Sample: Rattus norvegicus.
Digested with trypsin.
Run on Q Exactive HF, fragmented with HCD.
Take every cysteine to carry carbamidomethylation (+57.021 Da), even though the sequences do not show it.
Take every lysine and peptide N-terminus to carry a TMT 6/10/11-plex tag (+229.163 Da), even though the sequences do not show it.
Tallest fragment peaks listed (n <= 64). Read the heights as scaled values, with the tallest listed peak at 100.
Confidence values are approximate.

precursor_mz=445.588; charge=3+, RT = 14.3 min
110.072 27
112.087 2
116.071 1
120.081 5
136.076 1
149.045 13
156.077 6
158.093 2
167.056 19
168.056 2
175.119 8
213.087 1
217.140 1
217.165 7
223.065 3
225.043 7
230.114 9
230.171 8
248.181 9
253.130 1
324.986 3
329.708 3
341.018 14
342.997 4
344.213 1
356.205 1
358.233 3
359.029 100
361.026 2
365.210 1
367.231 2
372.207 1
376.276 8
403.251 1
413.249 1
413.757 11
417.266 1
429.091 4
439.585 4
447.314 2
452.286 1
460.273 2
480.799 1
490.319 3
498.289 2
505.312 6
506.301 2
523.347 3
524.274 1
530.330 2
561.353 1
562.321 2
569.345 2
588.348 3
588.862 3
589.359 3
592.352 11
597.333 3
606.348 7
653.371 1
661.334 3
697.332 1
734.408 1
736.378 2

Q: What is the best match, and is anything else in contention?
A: QFTHSEK
ID confidence: 98%

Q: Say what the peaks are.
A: 110.072 (immonium H); 120.081 (immonium F); 230.171 (intact tag); 356.205 (y4-H2O++); 358.233 (b1); 365.210 (y4++); 372.207 (b4++); 376.276 (y1); 439.585 (parent-H2O+++); 505.312 (y2); 592.352 (y3); 606.348 (b3)

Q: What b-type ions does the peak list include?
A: b1, b3 and b4.

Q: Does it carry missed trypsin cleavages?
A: Missed cleavages: none.

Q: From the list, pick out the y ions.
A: y1, y2, y3 and y4.

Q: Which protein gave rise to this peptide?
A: Sestrin 3 (Sesn3, A0ABK0LZQ4), residues 495 to 501.